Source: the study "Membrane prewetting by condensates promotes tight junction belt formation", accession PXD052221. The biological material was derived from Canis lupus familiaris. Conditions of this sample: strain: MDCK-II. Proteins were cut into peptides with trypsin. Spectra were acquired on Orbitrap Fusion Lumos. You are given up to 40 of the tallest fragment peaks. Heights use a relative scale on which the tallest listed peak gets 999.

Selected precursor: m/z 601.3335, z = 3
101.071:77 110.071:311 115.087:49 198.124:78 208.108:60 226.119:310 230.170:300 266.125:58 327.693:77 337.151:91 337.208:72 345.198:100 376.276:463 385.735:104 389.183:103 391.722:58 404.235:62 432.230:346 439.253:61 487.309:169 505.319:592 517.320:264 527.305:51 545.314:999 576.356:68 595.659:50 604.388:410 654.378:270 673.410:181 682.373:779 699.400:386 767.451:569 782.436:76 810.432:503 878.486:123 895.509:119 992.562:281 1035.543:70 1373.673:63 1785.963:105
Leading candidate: [TMT6plex]-DSLHQPQYVEK[TMT6plex]
Reliability: near certain, 99%
Competing matches: none
Molecular formula: C75[13C]8H130N18[15N]2O24
Precursor mass error: +0.6 ppm
Share of listed intensity explained: 85%
Bond coverage: 10 of 10
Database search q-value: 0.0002
Precursor neutral mass: 1800.979 Da
Ions assigned:
immonium Q: 101.071
immonium H: 110.071
int(QP-CO): 198.124
int(QP): 226.119
whole tag: 230.170
int(HQ): 266.125
b1: 345.198
y1: 376.276
int(PQY): 389.183
a2: 404.235
b2: 432.230
y5-H2O(2+): 439.253
y2-H2O: 487.309
y2: 505.319
a3: 517.320
b3-H2O: 527.305
b3: 545.314
parent-NH3(3+): 595.659
y3: 604.388
a4: 654.378
b4: 682.373
y4: 767.451
a5: 782.436
b5: 810.432
y5-NH3: 878.486
y5: 895.509
y6: 992.562
b7: 1035.543